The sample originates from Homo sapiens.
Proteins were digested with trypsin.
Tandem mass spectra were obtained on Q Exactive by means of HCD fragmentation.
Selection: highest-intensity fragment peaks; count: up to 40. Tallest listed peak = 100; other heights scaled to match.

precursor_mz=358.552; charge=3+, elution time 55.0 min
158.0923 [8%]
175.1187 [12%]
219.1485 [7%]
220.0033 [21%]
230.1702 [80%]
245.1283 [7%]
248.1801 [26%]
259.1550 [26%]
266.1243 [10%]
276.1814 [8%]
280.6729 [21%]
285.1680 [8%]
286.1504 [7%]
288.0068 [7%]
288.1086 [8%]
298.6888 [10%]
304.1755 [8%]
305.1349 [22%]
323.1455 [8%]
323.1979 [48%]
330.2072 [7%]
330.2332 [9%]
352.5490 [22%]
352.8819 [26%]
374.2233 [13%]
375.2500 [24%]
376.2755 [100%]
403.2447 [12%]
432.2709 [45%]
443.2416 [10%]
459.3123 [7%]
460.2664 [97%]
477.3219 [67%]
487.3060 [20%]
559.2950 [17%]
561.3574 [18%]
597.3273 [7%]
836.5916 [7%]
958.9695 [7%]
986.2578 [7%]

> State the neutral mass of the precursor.
By the relation M = (m/z − 1.00728) × 3, M is 1072.634 Da.

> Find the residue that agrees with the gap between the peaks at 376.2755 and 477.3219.
The match is threonine (T): gap 101.0464, residue mass 101.0477.

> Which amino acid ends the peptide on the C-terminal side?
Lysine, K.

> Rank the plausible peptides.
RFVGHTK(tmt)
Conf.: 98%

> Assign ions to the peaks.
230.1702,cleaved tag
276.1814,a2+
298.6888,y3-H2O++
304.1755,b2+
352.5490,precursor-H2O+++
352.8819,precursor-H2O+++ iso1
375.2500,a3+
376.2755,y1+
403.2447,b3+
432.2709,a4+
443.2416,b4-NH3+
459.3123,y2-H2O+
460.2664,b4+
477.3219,y2+
597.3273,b5+

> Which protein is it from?
Small ribosomal subunit protein RACK1 (RACK1, P63244), residues 100 to 106.

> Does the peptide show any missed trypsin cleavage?
Yes, 1: after R1.

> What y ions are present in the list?
y1 and y2.